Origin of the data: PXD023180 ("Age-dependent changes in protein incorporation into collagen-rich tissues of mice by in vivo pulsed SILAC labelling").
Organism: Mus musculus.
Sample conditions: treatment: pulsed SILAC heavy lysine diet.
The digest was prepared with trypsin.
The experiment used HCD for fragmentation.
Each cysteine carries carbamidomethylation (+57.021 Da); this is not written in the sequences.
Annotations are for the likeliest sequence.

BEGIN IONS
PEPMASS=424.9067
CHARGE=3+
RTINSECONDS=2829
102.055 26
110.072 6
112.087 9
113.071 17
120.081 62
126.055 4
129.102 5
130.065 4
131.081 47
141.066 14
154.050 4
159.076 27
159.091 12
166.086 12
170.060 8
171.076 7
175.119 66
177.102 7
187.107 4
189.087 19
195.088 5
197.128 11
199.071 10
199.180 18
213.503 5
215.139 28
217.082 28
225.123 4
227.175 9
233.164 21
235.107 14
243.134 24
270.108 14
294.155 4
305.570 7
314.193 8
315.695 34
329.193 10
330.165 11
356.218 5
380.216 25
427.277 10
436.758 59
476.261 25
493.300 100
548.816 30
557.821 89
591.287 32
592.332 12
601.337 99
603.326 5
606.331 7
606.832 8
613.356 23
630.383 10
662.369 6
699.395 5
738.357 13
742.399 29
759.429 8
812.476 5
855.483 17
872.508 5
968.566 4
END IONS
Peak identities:
* 175.119 = y1 +R
* 630.383 = y4 +WIR
* 315.695 = y4++
* 759.429 = y5 +E
* 380.216 = y5++
* 872.508 = y6 +L
* 436.758 = y6++
* 493.300 = y7++ +L
* 557.821 = y8++ +E
* 601.337 = y9++ +S
* 159.076 = b2 +AS
* 314.193 = y2-NH3
* 427.277 = y3-NH3
* 613.356 = y4-NH3
* 742.399 = y5-NH3
* 855.483 = y6-NH3
* 968.566 = y7-NH3
* 548.816 = y8-H2O++
* 592.332 = y9-H2O++
* 141.066 = b2-H2O
* 270.108 = b3-H2O
* 131.081 = a2
* 189.087 = int(SE-CO)
* 199.071 = int(SE-H2O)
* 199.180 = int(LL-CO)
* 215.139 = int(EL-CO)
* 217.082 = int(SE)
* 225.123 = int(EL-H2O)
* 227.175 = int(LL)
* 243.134 = int(EL)
* 330.165 = int(SEL)
* 356.218 = int(ELL)
* 102.055 = immonium E
* 112.087 = immonium R-NH3
* 159.091 = immonium W
Proposed sequence: ASELLEWIRR
Reliability: 99%
Chemical formula: C57H93N17O16
Precursor error: -0.3 ppm
Matched intensity: 74%
Backbone bonds with an ion: 7 of 9
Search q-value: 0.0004
Precursor neutral mass: 1271.698 Da